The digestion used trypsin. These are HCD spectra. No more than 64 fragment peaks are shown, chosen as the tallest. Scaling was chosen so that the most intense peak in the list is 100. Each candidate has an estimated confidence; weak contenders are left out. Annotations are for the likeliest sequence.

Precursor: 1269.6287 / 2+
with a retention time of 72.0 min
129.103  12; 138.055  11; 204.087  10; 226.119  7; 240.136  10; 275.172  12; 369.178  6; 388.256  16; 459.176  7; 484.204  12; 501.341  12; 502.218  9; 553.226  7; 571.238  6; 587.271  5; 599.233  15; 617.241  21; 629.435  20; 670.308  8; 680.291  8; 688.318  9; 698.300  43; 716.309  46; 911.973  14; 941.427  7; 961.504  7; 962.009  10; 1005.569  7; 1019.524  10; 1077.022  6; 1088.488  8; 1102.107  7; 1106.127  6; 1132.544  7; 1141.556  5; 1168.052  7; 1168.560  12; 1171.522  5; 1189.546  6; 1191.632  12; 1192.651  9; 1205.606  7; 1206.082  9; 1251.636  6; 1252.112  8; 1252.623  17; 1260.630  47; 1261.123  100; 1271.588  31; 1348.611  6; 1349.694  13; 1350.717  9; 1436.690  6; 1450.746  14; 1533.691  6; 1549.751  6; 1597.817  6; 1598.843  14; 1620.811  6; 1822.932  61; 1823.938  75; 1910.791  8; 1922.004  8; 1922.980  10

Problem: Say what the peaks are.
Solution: y3 +AGK = 275.17, y4 +L = 388.26, y5 +L = 501.34, y6 +K = 629.44, y9 +NFD = 1005.57, y11 +GE = 1191.63, y13 +SA = 1349.69, y14 +T = 1450.75, y15 +F = 1597.82, y17 +PQ = 1822.93, y17(2+) = 911.97, y18 +V = 1922.00, y18(2+) = 961.50, b4 = 502.22, b5 +D = 617.24, b6 +V = 716.31, b8 +PQ = 941.43, b9 +F = 1088.49, b10 +T = 1189.55, b14 = 1533.69, b20(2+) = 1132.54, b21(2+) +A = 1168.05, y1-H2O = 129.10, b2-H2O = 240.14, b3-H2O = 369.18, b4-H2O = 484.20, b5-H2O = 599.23, b6-H2O = 698.30, b10-H2O = 1171.52, a6 = 688.32, parent-H2O(2+) = 1260.63, parent-NH3(2+) = 1261.12, internal-PQ = 226.12, y18(2+)+i = 962.01, b21(2+)+i = 1168.56, y17+i = 1823.94

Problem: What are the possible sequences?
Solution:
  EKEDDVPQFTSAGENFDKLLAGK - 0.99